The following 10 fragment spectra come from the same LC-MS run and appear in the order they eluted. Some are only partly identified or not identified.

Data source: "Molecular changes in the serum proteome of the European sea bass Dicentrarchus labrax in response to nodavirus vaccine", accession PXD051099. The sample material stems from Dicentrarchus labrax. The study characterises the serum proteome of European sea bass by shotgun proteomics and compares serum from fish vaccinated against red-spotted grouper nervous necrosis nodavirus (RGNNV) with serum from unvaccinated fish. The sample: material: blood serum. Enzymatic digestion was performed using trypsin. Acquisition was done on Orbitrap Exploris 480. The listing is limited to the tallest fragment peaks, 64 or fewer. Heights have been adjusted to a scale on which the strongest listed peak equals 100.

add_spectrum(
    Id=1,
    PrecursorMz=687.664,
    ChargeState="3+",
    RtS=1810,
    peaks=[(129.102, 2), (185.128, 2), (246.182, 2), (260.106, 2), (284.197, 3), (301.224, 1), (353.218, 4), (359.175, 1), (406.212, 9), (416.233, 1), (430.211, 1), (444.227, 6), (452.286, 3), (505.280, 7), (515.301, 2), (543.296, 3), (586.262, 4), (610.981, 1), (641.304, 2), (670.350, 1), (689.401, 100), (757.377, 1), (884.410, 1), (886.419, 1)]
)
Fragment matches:
m/z 610.981: y15^3+
m/z 757.377: y6
m/z 884.410: b8
m/z 886.419: y7
Candidate peptides:
- DN[Deamidated]TRAPIDKYETC[Carbamidomethyl]HLAR (low, 50%)

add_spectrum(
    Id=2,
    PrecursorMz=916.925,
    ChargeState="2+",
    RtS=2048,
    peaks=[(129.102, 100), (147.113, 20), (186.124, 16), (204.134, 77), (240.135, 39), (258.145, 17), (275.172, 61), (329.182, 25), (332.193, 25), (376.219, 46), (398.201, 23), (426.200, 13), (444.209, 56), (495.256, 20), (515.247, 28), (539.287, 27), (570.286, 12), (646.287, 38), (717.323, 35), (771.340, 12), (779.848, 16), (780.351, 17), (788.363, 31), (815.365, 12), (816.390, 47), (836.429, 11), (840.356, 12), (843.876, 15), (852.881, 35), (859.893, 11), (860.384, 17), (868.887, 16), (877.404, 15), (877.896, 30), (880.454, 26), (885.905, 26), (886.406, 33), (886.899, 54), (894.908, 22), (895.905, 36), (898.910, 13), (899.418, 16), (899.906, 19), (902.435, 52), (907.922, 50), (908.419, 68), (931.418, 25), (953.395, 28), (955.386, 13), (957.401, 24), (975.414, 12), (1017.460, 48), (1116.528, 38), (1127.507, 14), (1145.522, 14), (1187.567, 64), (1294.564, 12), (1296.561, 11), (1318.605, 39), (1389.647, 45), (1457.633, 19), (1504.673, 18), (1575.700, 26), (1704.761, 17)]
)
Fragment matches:
m/z 129.102: y1-H2O
m/z 147.113: y1
m/z 186.124: y2-H2O
m/z 204.134: y2
m/z 240.135: b2-H2O
m/z 258.145: b2
m/z 275.172: y3
m/z 329.182: b3
m/z 376.219: y4
m/z 426.200: b4-H2O
m/z 444.209: b4
m/z 515.247: b5
m/z 539.287: y5
m/z 646.287: b6
m/z 717.323: b7
m/z 779.848: b15^2+
m/z 780.351: b15^2+ isotope
m/z 788.363: y16^2+
m/z 815.365: b16^2+
m/z 816.390: b8
m/z 843.876: b17^2+
m/z 852.881: y17^2+
m/z 880.454: y9
m/z 907.922: precursor-H2O^2+
m/z 908.419: precursor-NH3^2+
m/z 953.395: b9
m/z 1017.460: y10
m/z 1116.528: y11
m/z 1187.567: y12
m/z 1294.564: b13
m/z 1318.605: y13
m/z 1389.647: y14
m/z 1457.633: b14
m/z 1504.673: y15
m/z 1575.700: y16
m/z 1704.761: y17
Candidate peptides:
- KEADAMAVDGGQVYTAGK and a sodium ion in place of a proton (+21.982 Da), position not fixed by the fragments (high, 90%)

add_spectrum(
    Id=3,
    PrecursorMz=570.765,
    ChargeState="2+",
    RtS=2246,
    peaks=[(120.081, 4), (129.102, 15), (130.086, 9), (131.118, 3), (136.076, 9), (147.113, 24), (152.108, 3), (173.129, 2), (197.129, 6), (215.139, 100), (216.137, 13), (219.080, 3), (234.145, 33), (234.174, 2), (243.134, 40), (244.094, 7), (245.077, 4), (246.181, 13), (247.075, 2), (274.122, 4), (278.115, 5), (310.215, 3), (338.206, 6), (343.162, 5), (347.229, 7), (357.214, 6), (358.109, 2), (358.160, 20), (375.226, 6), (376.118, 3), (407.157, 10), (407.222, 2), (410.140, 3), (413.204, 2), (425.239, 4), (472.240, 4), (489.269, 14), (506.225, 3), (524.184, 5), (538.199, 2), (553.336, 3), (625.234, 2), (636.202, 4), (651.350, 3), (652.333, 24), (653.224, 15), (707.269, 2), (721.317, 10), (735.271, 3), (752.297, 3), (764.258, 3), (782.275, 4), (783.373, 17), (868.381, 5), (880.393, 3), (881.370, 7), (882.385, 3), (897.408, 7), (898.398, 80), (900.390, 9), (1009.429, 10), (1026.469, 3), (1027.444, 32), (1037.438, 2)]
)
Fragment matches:
m/z 129.102: y1-H2O
m/z 130.086: y1-NH3
m/z 136.076: immonium Y
m/z 147.113: y1
m/z 215.139: a2
m/z 219.080: internal DM-CO
m/z 243.134: b2
m/z 244.094: internal NQ[Deamidated]
m/z 245.077: internal ED
m/z 246.181: y2
m/z 247.075: internal DM
m/z 278.115: internal YN
m/z 343.162: internal NQ[Deamidated]V
m/z 357.214: y3-H2O
m/z 358.109: internal EDM-H2O
m/z 358.160: b3
m/z 375.226: y3
m/z 376.118: internal EDM
m/z 407.157: internal YNQ[Deamidated]
m/z 410.140: internal DMY
m/z 472.240: y4-NH3
m/z 489.269: y4
m/z 506.225: internal YNQ[Deamidated]V
m/z 524.184: internal DMYN
m/z 538.199: internal MYNQ[Deamidated]
m/z 652.333: y5
m/z 783.373: y6
m/z 880.393: y7-H2O
m/z 881.370: y7-NH3
m/z 898.398: y7
m/z 1009.429: y8-H2O
m/z 1027.444: y8
Candidate peptides:
- LEDMYNQ[Deamidated]VK (high, 95%)
Chemical formula: C49H77N11O18S
Protein match: Apolipoprotein A-I (LOC127362115, A0A8P4GDQ8)

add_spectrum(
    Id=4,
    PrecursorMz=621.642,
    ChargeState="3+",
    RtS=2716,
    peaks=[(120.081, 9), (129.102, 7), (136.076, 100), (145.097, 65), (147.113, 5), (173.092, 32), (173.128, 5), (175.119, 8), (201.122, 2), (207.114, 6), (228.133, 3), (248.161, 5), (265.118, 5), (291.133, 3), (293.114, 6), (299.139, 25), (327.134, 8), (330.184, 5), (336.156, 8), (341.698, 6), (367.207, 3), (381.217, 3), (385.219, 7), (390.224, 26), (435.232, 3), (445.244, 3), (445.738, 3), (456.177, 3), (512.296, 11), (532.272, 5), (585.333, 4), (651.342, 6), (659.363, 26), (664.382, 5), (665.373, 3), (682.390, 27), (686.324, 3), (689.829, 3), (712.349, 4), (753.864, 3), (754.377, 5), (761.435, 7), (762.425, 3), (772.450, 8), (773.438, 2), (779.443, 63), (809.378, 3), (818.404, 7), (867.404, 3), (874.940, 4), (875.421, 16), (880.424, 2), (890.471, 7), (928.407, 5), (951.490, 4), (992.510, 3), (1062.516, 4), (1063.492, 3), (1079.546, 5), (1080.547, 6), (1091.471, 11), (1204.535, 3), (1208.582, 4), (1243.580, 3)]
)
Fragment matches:
m/z 120.081: immonium F
m/z 136.076: immonium Y
m/z 175.119: y1
m/z 228.133: b2
m/z 330.184: y5^2+
m/z 512.296: y4
m/z 659.363: y5
m/z 754.377: y12^2+
m/z 772.450: y6
m/z 809.378: y13-H2O^2+
m/z 818.404: y13^2+
m/z 875.421: y14^2+
m/z 928.407: b8
m/z 1091.471: b9
m/z 1204.535: b10
Candidate peptides:
- INQDRQ[Deamidated]DGYIFSLHR (moderate, 70%)
- INQ[Deamidated]DRQDGYIFSLHR (very low, 25%)
Same sequence; the site is what is uncertain.
Protein match: Cystatin fetuin-B-type domain-containing protein (A0A8P4G3X5)

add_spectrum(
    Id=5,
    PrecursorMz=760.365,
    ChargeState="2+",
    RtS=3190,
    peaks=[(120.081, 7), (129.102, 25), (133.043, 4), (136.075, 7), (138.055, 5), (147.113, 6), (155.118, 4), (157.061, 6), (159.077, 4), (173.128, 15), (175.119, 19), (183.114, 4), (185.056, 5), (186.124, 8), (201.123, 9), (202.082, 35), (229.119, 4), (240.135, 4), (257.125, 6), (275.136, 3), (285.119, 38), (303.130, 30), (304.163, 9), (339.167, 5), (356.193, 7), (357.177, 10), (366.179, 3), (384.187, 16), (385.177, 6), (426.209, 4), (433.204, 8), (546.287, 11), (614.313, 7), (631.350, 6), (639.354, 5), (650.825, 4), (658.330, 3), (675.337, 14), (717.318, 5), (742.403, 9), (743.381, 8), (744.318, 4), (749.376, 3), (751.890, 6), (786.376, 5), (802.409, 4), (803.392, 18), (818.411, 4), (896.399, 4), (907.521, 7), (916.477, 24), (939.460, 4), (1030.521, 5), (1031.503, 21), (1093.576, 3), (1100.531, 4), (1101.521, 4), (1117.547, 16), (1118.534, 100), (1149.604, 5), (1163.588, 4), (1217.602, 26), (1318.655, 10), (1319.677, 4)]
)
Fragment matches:
m/z 173.128: internal TV-CO
m/z 175.119: y1
m/z 183.114: internal TV-H2O
m/z 185.056: b2-NH3
m/z 201.123: internal TV
m/z 202.082: b2
m/z 229.119: internal DL
m/z 275.136: a3
m/z 285.119: b3-H2O
m/z 303.130: b3
m/z 304.163: y2
m/z 357.177: internal DLQ
m/z 384.187: b4-H2O
m/z 385.177: b4-NH3
m/z 433.204: y3
m/z 546.287: y4
m/z 650.825: y11-H2O^2+
m/z 675.337: y5
m/z 786.376: y6-NH3
m/z 803.392: y6
m/z 916.477: y7
m/z 1031.503: y8
m/z 1100.531: y9-H2O
m/z 1101.521: y9-NH3
m/z 1118.534: y9
m/z 1217.602: y10
m/z 1318.655: y11
Candidate peptides:
- SNTVSDLQQ[Deamidated]LEER (very high, 98%)
Chemical formula: C61H102N18O27
Protein match: Serpin peptidase inhibitor, clade G (C1 inhibitor), member 1 (serping1, A0A8C4IUI1)

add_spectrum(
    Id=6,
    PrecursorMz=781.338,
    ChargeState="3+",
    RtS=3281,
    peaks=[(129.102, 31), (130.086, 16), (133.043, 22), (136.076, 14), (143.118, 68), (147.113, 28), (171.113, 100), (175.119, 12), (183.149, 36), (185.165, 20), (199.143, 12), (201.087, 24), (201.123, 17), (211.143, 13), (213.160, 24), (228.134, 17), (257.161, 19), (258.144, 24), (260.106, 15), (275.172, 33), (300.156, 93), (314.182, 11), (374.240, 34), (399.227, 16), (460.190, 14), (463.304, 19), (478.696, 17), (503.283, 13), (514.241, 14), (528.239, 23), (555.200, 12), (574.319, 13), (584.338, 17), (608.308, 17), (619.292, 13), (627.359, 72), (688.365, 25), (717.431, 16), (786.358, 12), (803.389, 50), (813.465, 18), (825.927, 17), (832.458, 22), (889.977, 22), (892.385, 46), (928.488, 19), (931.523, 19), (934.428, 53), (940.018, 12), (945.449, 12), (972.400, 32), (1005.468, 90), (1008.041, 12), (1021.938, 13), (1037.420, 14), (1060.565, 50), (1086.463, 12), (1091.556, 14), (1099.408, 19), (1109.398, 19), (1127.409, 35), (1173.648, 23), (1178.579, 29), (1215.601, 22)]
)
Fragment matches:
m/z 129.102: y1-H2O
m/z 130.086: y1-NH3
m/z 133.043: immonium C(cam)
m/z 143.118: a2
m/z 147.113: y1
m/z 171.113: b2
m/z 183.149: internal PI-CO
m/z 201.087: internal AE
m/z 211.143: internal PI
m/z 228.134: internal VQ
m/z 257.161: y2-H2O
m/z 258.144: y2-NH3
m/z 260.106: internal VC[Carbamidomethyl]
m/z 275.172: y2
m/z 300.156: b3
m/z 374.240: y3
m/z 399.227: b4
m/z 503.283: y4
m/z 574.319: y5
m/z 608.308: y11^2+
m/z 688.365: y6
m/z 786.358: y7-NH3
m/z 803.389: y7
m/z 892.385: y16^2+
m/z 934.428: y8
m/z 972.400: y17^2+
m/z 1005.468: y9
m/z 1021.938: y18^2+
m/z 1086.463: y19^2+
m/z 1109.398: b10-H2O
m/z 1127.409: b10
m/z 1215.601: y11
Candidate peptides:
- VAEVC[Carbamidomethyl]PDC[Carbamidomethyl]SSPIAMDNAEVQK with a sodium ion in place of a proton (+21.982 Da) (unlocalised) (high, 90%)
Protein match: Cystatin fetuin-B-type domain-containing protein (A0A8P4G3X5)

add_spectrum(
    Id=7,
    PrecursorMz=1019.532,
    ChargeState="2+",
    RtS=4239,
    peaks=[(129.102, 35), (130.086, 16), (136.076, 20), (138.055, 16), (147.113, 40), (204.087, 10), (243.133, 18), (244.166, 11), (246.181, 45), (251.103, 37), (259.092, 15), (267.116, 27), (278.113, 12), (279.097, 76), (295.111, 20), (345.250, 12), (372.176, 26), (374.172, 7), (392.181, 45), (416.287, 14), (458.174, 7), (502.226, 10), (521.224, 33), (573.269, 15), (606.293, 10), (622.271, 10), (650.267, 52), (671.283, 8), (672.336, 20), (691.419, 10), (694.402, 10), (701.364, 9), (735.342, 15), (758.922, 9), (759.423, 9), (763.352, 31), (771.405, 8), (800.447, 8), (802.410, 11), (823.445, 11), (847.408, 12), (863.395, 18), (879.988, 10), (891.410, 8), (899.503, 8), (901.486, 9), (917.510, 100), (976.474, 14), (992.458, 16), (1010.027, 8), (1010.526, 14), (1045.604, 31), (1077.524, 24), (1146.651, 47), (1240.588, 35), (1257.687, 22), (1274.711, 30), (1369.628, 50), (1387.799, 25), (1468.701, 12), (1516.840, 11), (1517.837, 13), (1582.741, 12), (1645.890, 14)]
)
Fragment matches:
m/z 129.102: y1-H2O
m/z 130.086: y1-NH3
m/z 136.076: immonium Y
m/z 147.113: y1
m/z 243.133: internal IE
m/z 246.181: y2
m/z 251.103: a2
m/z 259.092: internal EE
m/z 279.097: b2
m/z 345.250: y3
m/z 372.176: internal IEE
m/z 374.172: b3-H2O
m/z 392.181: b3
m/z 416.287: y4
m/z 502.226: internal PEFQ
m/z 521.224: b4
m/z 573.269: internal PEFQA
m/z 622.271: a5
m/z 650.267: b5
m/z 672.336: internal PEFQAV
m/z 691.419: y6
m/z 694.402: y12^2+
m/z 758.922: y13^2+
m/z 759.423: y13^2+ isotope
m/z 763.352: b6
m/z 823.445: y14^2+
m/z 879.988: y15^2+
m/z 891.410: b7
m/z 899.503: y8-H2O
m/z 917.510: y8
m/z 992.458: b8
m/z 1010.027: precursor-H2O^2+
m/z 1010.526: precursor-NH3^2+
m/z 1045.604: y9
m/z 1146.651: y10
m/z 1257.687: y11-NH3
m/z 1274.711: y11
m/z 1387.799: y12
m/z 1516.840: y13
m/z 1517.837: y13 isotope
m/z 1645.890: y14
Candidate peptides:
- DYIEELQTKPEFQAVVK with an M+1 precursor (very high, 99%)
Chemical formula: C93H145N21O30
Protein match: Apolipoprotein A-II (apoa2, A0A8P4KSP4)

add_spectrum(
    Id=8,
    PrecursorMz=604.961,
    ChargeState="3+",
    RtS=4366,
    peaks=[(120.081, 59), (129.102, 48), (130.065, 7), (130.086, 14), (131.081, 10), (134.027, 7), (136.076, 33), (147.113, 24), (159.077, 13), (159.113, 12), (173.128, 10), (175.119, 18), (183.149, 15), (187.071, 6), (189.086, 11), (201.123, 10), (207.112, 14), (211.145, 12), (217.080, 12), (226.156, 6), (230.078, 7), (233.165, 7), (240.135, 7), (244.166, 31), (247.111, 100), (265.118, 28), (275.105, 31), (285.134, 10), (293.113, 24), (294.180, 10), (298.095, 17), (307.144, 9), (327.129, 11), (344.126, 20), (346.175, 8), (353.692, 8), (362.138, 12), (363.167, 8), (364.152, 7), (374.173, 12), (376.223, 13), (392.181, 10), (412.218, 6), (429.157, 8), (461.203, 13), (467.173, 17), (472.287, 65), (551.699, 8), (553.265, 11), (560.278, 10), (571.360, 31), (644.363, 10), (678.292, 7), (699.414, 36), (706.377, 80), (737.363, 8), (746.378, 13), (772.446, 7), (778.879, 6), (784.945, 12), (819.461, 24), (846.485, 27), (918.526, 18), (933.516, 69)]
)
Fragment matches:
m/z 129.102: y1-H2O
m/z 130.086: y1-NH3
m/z 131.081: a2
m/z 147.113: y1
m/z 159.077: b2
m/z 226.156: y2-H2O
m/z 240.135: b3-H2O
m/z 244.166: y2
m/z 412.218: b5-CH4SO
m/z 644.363: y6
m/z 678.292: b13^2+
Candidate peptides:
- ASVM[Oxidation]ADIDALKADITPK with a calcium ion in place of two protons (+37.947 Da); the site is not settled (low, 40%)

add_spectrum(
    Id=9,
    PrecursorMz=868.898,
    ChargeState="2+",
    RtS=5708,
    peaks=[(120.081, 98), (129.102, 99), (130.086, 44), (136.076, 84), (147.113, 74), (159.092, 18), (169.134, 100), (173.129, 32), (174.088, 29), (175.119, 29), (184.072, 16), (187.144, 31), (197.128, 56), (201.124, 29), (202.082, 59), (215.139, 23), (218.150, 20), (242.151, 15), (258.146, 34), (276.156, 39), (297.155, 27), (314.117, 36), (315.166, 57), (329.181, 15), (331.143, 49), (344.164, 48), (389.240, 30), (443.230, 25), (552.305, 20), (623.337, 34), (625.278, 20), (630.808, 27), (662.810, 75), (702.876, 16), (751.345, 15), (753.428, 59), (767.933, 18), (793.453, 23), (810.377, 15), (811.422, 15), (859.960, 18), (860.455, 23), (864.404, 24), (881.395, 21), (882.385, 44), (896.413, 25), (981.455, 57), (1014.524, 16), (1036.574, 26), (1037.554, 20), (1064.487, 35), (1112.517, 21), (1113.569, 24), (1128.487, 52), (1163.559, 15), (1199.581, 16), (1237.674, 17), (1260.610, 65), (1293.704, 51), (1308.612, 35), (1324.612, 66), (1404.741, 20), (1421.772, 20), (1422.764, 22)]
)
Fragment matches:
m/z 129.102: y1-H2O
m/z 130.086: y1-NH3
m/z 136.076: immonium Y
m/z 147.113: y1
m/z 201.124: y2-NH3
m/z 218.150: y2
m/z 314.117: b3
m/z 329.181: y3-H2O
m/z 344.164: internal PVM[Oxidation]
m/z 443.230: internal VPVM[Oxidation]
m/z 625.278: y5
m/z 630.808: y11-CH4SO^2+
m/z 662.810: y11^2+
m/z 882.385: y7
m/z 981.455: y8
m/z 1064.487: y9-CH4SO
m/z 1112.517: b10
m/z 1128.487: y9
m/z 1163.559: y10-CH4SO
m/z 1260.610: y11-CH4SO
m/z 1324.612: y11
Candidate peptides:
- C[Pyro-carbamidomethyl]GLVPVM[Oxidation]VEQYDEAK (moderate, 70%)

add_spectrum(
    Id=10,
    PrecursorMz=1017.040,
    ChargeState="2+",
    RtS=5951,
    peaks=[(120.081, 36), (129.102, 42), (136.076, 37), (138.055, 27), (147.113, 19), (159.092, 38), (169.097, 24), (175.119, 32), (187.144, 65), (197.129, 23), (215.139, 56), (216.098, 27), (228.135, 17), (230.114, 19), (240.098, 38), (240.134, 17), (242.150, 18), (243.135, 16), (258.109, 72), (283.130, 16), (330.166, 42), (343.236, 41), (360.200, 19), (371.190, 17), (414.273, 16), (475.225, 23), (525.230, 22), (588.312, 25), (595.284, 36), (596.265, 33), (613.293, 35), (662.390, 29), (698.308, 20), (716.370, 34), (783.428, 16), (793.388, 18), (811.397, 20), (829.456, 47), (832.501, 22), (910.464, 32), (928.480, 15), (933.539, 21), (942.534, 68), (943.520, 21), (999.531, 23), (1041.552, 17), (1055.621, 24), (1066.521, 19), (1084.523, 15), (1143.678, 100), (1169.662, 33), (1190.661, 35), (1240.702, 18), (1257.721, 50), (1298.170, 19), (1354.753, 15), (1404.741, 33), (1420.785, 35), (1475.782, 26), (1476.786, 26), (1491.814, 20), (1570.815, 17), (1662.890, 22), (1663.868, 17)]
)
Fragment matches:
m/z 120.081: immonium F
m/z 129.102: y1-H2O
m/z 136.076: immonium Y
m/z 147.113: y1
m/z 230.114: a2
m/z 240.098: b2-H2O
m/z 258.109: b2
m/z 343.236: y3
m/z 371.190: b3
m/z 414.273: y4
m/z 525.230: b5-NH3
m/z 595.284: b6-H2O
m/z 596.265: b6-NH3
m/z 613.293: b6
m/z 662.390: y6
m/z 832.501: y8
m/z 933.539: y9
m/z 1143.678: y11
m/z 1240.702: y12-NH3
m/z 1257.721: y12
m/z 1420.785: y13
m/z 1491.814: y14
m/z 1662.890: y16
Candidate peptides:
- [Acetyl]-TNIGNAYNPLTGIFTAPVK (moderate, 65%)